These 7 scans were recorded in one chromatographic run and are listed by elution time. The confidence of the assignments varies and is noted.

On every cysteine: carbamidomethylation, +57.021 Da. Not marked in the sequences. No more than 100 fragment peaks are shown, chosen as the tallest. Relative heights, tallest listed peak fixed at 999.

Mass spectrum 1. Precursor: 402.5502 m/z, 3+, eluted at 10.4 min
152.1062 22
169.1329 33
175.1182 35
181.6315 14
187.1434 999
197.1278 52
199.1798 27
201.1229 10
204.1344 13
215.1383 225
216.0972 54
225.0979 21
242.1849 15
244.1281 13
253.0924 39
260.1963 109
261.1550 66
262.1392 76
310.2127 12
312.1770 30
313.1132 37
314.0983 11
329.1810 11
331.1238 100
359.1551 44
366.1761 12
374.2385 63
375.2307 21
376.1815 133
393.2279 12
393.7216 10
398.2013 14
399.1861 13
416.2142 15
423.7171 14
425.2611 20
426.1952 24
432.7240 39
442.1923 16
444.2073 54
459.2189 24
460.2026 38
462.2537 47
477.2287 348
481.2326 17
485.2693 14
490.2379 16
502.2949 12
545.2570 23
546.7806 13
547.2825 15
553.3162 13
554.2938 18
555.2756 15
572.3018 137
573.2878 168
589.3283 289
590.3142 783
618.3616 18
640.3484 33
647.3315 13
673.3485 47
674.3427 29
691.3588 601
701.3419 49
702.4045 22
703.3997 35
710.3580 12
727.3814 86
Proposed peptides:
* LLDHSSQLHR 0.90
Modified residues: none; Mass error: -2.1 ppm; Share of listed intensity explained: 7%; Bond coverage: 9 of 9; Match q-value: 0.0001
Peak identities: 175.1182: y1; 312.1770: y2; 425.2611: y3; 553.3162: y4; 640.3484: y5; 727.3814: y6; 432.7240: y7^2+; 490.2379: y8^2+; 546.7806: y9^2+; 710.3580: y6-NH3; 423.7171: y7-H2O^2+; 481.2326: y8-H2O^2+; 199.1798: a2; 547.2825: y9^2+ isotope

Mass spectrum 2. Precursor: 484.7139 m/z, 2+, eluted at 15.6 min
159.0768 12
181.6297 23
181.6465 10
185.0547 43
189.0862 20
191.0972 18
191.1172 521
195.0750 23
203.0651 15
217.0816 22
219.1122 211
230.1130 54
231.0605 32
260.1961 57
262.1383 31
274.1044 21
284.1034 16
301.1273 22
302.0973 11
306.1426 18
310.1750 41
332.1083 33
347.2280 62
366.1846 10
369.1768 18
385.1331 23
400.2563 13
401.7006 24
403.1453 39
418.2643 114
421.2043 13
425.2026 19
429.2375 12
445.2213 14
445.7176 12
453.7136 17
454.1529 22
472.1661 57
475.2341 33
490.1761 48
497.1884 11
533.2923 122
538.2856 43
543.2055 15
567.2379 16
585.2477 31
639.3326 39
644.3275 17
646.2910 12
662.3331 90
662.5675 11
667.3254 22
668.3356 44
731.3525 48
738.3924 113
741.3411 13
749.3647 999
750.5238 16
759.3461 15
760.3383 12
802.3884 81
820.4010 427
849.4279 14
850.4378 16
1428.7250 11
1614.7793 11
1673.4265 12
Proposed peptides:
* DDAELYDK 0.90
Modified residues: none; Mass error: -0.2 ppm; Share of listed intensity explained: 5%; Bond coverage: 5 of 7; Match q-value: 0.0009
Peak identities: 262.1383: y2; 425.2026: y3; 538.2856: y4; 667.3254: y5; 231.0605: b2; 302.0973: b3; 203.0651: a2; 274.1044: a3
Likely interfering peptide: FASEDASIK, charge 2, m/z 484.24; its peaks: 219.1122: b2; 260.1961: y2; 306.1426: b3; 347.2280: y3; 418.2643: y4; 533.2923: y5; 662.3331: y6; 749.3647: y7; 820.4010: y8

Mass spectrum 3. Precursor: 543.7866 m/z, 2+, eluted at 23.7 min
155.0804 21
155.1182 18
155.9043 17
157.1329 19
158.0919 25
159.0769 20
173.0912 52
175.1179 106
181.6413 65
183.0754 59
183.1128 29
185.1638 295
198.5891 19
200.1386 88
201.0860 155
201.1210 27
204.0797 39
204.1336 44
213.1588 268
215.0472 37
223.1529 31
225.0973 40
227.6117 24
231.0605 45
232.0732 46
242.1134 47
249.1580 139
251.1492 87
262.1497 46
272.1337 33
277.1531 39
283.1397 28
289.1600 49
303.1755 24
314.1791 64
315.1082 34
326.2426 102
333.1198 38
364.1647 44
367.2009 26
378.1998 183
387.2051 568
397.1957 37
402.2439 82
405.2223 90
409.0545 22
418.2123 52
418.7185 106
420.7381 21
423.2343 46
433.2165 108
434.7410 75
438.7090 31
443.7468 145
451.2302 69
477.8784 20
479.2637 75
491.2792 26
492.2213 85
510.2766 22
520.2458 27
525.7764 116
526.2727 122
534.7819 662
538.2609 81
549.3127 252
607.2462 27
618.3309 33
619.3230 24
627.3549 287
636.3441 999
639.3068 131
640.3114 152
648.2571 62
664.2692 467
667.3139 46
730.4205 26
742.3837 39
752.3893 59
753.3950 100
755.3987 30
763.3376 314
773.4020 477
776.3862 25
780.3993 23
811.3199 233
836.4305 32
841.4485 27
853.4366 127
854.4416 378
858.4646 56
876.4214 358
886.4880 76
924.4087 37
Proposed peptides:
* EALHSFLNR 0.99
Modified residues: none; Mass error: -2.9 ppm; Share of listed intensity explained: 46%; Bond coverage: 8 of 8; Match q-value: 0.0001
Peak identities: 175.1179: y1; 289.1600: y2; 402.2439: y3; 549.3127: y4; 636.3441: y5; 773.4020: y6; 387.2051: y6^2+; 886.4880: y7; 443.7468: y7^2+; 479.2637: y8^2+; 201.0860: b2; 451.2302: b4; 538.2609: b5; 158.0919: y1-NH3; 272.1337: y2-NH3; 618.3309: y5-H2O; 619.3230: y5-NH3; 755.3987: y6-H2O; 378.1998: y6-H2O^2+; 434.7410: y7-H2O^2+; 183.0754: b2-H2O; 433.2165: b4-H2O; 520.2458: b5-H2O; 667.3139: b6-H2O; 780.3993: b7-H2O; 173.0912: a2; 423.2343: a4; 534.7819: precursor-H2O^2+; 223.1529: int. LH-CO; 225.0973: int. HS; 251.1492: int. LH
Likely interfering peptide: ACTLTFESR, charge 2, m/z 542.76; its peaks: 232.0732: b2; 262.1497: y2; 333.1198: b3; 639.3068: y5; 752.3893: y6; 853.4366: y7

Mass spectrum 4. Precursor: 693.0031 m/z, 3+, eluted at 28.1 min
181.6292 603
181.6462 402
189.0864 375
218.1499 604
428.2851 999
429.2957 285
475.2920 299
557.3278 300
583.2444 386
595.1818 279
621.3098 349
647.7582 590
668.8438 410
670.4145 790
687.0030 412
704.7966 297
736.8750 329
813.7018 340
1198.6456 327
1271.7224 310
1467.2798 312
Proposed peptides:
* DTM[+15.9949]QIHHGNDEILEPLAK 0.90
Modified residues: oxidation on M3; Mass error: -3.4 ppm; Share of listed intensity explained: 57%; Bond coverage: 8 of 17; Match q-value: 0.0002
Peak identities: 218.1499: y2; 428.2851: y4; 557.3278: y5; 670.4145: y6; 1198.6456: y11; 736.8750: y13^2+; 583.2444: b10^2+; 647.7582: b11^2+; 189.0864: a2; 687.0030: precursor-H2O^3+

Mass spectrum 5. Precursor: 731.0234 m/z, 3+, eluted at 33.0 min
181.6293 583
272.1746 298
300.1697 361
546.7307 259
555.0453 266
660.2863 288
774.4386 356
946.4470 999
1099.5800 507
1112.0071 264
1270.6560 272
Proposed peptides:
* LWCTQHHEPEVALDQSLK 0.60
* none of these 0.40
Peak identities: 774.4386: y7; 1099.5800: y10; 946.4470: y16^2+; 300.1697: b2; 546.7307: b8^2+; 272.1746: a2

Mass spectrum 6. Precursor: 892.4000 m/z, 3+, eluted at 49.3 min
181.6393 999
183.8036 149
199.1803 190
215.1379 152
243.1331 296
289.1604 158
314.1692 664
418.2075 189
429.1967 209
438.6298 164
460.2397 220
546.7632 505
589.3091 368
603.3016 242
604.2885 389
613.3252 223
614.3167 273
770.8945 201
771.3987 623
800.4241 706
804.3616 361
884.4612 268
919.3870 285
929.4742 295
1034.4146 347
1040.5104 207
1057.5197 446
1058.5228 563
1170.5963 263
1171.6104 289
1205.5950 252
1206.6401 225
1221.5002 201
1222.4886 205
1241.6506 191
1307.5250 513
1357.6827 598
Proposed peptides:
* IIGSHHDFQGLYSWDDAEWENR 0.90
Modified residues: none; Mass error: -2.1 ppm; Share of listed intensity explained: 33%; Bond coverage: 9 of 21; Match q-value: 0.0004
Peak identities: 289.1604: y2; 418.2075: y3; 604.2885: y4; 804.3616: y6; 919.3870: y7; 1034.4146: y8; 1307.5250: y10; 546.7632: b10^2+; 1205.5950: b11; 603.3016: b11^2+; 314.1692: b6-H2O^2+; 199.1803: a2

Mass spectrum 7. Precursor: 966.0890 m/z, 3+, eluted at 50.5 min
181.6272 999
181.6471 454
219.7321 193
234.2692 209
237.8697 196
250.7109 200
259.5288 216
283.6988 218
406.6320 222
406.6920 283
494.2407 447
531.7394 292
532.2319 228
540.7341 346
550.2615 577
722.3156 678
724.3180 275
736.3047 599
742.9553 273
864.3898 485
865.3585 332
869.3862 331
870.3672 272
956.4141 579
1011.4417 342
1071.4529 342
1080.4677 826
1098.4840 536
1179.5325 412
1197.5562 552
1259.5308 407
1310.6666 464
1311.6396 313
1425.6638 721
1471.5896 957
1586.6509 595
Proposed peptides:
* LHENPDGTFSVIDPDSTDSFGDGMGSAK 0.90
Modified residues: none; Mass error: -1.8 ppm; Share of listed intensity explained: 63%; Bond coverage: 13 of 27; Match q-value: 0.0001
Peak identities: 550.2615: y6; 722.3156: y8; 869.3862: y9; 956.4141: y10; 1071.4529: y11; 1259.5308: y13; 1471.5896: y15; 736.3047: y15^2+; 1586.6509: y16; 494.2407: b4; 864.3898: b8; 1011.4417: b9; 1098.4840: b10; 1197.5562: b11; 1425.6638: b13; 1080.4677: b10-H2O; 540.7341: b10-H2O^2+; 1179.5325: b11-H2O

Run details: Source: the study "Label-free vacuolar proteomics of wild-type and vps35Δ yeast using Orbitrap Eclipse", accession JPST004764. The specimen is from Saccharomyces cerevisiae. Peptides were generated by digestion with trypsin. Peptides were fragmented with HCD and the spectra were recorded on Orbitrap Eclipse.